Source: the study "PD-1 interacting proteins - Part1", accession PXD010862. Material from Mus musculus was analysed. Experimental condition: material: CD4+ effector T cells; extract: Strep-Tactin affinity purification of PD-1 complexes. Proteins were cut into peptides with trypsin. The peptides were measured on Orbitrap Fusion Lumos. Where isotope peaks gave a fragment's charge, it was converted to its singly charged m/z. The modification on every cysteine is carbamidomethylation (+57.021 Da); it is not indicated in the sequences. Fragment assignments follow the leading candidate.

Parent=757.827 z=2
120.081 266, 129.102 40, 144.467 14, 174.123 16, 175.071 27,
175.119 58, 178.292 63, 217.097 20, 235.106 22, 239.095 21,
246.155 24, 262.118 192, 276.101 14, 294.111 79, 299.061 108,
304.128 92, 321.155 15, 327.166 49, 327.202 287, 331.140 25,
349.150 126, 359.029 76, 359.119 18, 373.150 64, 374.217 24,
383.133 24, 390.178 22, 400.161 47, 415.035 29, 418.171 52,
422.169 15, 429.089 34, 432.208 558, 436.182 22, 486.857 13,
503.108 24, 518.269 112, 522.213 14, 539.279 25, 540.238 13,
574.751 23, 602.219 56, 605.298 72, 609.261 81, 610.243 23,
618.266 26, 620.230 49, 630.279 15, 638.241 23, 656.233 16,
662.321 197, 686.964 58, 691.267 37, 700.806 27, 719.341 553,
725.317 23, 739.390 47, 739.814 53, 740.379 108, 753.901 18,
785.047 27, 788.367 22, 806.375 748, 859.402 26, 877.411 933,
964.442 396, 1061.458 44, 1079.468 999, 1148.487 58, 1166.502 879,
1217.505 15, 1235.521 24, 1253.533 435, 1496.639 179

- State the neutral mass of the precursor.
  1513.639 Da, i.e. (m/z − 1.00728) × 2.

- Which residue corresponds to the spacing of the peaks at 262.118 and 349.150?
  The distance between the peaks is 87.032, which fits the residue mass of serine (S), 87.032.

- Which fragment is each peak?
  175.119  y1
246.155  y2
374.217  y3
518.269  y5
605.298  y6
662.321  y7
719.341  y8
806.375  y9
877.411  y10
964.442  y11
1079.468  y12
540.238  y12(2+)
1166.502  y13
1253.533  y14
700.806  y15(2+)
262.118  b3
349.150  b4
436.182  b5
638.241  b7
788.367  y9-18
859.402  y10-18
1061.458  y12-18
1148.487  y13-18
574.751  y13-18(2+)
1235.521  y14-18
618.266  y14-18(2+)
331.140  b4-18
418.171  b5-18
620.230  b7-18
691.267  b8-18
321.155  a4
610.243  a7
175.071  internal-SS
217.097  internal-FS-18
235.106  internal-FS
120.081  immonium F

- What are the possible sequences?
  * GGFSSN[Deamidated]SASGGSGSQAR, 0.99

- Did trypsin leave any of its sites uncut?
  No missed sites.

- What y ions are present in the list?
  y1, y2, y3, y5, y6, y7, y8, y9, y10, y11, y12, y13, y14 and y15.

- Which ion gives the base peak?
  The ion observed at m/z 1079.468 is y12. It represents the last 12 residues (NSASGGSGSQAR), charge 1+.